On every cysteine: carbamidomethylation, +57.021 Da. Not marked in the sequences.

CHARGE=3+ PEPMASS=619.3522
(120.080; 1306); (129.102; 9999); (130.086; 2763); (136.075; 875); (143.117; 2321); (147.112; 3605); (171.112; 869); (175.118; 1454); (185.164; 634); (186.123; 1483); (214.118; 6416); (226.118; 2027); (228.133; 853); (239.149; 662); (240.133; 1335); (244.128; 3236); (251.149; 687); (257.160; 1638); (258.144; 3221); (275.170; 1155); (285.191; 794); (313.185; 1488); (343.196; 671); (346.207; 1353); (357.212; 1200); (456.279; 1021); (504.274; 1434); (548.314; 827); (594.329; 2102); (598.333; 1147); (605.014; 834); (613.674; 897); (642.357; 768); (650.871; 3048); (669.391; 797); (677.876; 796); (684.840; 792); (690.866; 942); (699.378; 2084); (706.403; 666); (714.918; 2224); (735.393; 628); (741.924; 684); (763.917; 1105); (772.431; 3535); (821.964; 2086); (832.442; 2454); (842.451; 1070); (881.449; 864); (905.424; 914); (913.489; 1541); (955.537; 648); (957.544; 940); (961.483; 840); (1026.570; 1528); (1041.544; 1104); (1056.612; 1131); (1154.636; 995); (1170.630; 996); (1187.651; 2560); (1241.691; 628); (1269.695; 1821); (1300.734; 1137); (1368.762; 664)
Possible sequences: {"(carb)-GLVDKIMVDRINLAQK": "secure"}
Theoretical neutral mass: 1855.0350 Da; Precursor error: -0.1 ppm; Matched intensity: 67%; Bonds covered: 13 of 15; Protein: Plectin (PLEC, Q15149); Protein positions: 4476-4491; Protein's organism: Homo sapiens; Observed mass: 1855.035 Da; Order not fixed by the main ion series: G1-L2, D9-R10
Identified fragments:
(120.080; 1306) unknown; (129.102; 9999) y1-H2O; (130.086; 2763) y1-NH3; (136.075; 875) unknown; (143.117; 2321) unknown; (147.112; 3605) y1; (171.112; 869) unknown; (175.118; 1454) unknown; (185.164; 634) unknown; (186.123; 1483) a2; (214.118; 6416) b2; (226.118; 2027) unknown; (228.133; 853) int IN; (239.149; 662) unknown; (240.133; 1335) unknown; (244.128; 3236) int DK; (251.149; 687) unknown; (257.160; 1638) y2-H2O; (258.144; 3221) y2-NH3; (275.170; 1155) y2; (285.191; 794) a3; (313.185; 1488) b3; (343.196; 671) int VDK; (346.207; 1353) y3; (357.212; 1200) int DKI; (456.279; 1021) int LVDK; (504.274; 1434) unknown; (548.314; 827) y14 3+; (594.329; 2102) y10 2+; (598.333; 1147) unknown; (605.014; 834) unknown; (613.674; 897) parent-NH3 3+; (642.357; 768) b11 2+; (650.871; 3048) y11 2+; (669.391; 797) b6; (677.876; 796) unknown; (684.840; 792) unknown; (690.866; 942) b12-NH3 2+; (699.378; 2084) b12 2+; (706.403; 666) y12-NH3 2+; (714.918; 2224) y12 2+; (735.393; 628) unknown; (741.924; 684) unknown; (763.917; 1105) y13-NH3 2+; (772.431; 3535) y13 2+; (821.964; 2086) y14 2+; (832.442; 2454) unknown; (842.451; 1070) unknown; (881.449; 864) unknown; (905.424; 914) unknown; (913.489; 1541) unknown; (955.537; 648) unknown; (957.544; 940) y8; (961.483; 840) unknown; (1026.570; 1528) unknown; (1041.544; 1104) unknown; (1056.612; 1131) y9; (1154.636; 995) unknown; (1170.630; 996) b10; (1187.651; 2560) y10; (1241.691; 628) unknown; (1269.695; 1821) unknown; (1300.734; 1137) y11; (1368.762; 664) unknown

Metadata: Sample from Homo sapiens. Experimental condition: clinical group: histologically normal; time: fetal; material: testis; extract: basic reversed-phase peptide fractionation; method: basic reversed-phase fractionation, LTQ Orbitrap Elite; fraction: 17. The peptides come from proteins digested with trypsin. MS/MS fragmentation: HCD.